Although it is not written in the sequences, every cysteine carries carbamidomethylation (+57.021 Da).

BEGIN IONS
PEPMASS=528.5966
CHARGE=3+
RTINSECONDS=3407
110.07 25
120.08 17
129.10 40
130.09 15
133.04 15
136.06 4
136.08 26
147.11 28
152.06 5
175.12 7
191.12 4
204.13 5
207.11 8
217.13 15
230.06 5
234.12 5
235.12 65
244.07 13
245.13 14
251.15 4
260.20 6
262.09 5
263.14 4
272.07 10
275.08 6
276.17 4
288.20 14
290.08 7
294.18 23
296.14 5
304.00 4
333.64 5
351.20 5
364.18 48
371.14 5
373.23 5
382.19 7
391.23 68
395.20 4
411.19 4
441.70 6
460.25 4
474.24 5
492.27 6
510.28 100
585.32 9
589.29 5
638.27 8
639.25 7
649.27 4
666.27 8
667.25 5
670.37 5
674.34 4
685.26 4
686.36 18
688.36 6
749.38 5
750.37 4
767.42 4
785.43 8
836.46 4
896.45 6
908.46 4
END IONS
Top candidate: KIQESYM(+15.99)VEGDLR (prob. 90%)
Chemical formula: C67H110N18O24S; Calculated mass: 1582.7661 Da; Mass error: +1.2 ppm; Share of listed intensity explained: 8%; Backbone bonds with an ion: 6 of 12; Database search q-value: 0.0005; Protein match: Small ribosomal subunit protein uS13 (rpsM, A0AAI8MLR9); Measured neutral mass: 1582.768 Da; Order not shown by the fragments: K1-Y6, G10-D11
Annotation: 136.08 -> imm(Y); 175.12 -> y1; 288.20 -> y2; 460.25 -> y4; 589.29 -> y5; 688.36 -> y6; 749.38 -> b6

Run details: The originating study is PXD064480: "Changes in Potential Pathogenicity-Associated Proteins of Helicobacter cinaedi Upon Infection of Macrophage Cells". The sample comes from Helicobacter cinaedi CCUG 18818 = ATCC BAA-847. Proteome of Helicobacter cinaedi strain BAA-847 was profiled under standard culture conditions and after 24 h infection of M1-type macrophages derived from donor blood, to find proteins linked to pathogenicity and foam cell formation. The digesting enzyme was trypsin. The instrument in this experiment was Q Exactive HF.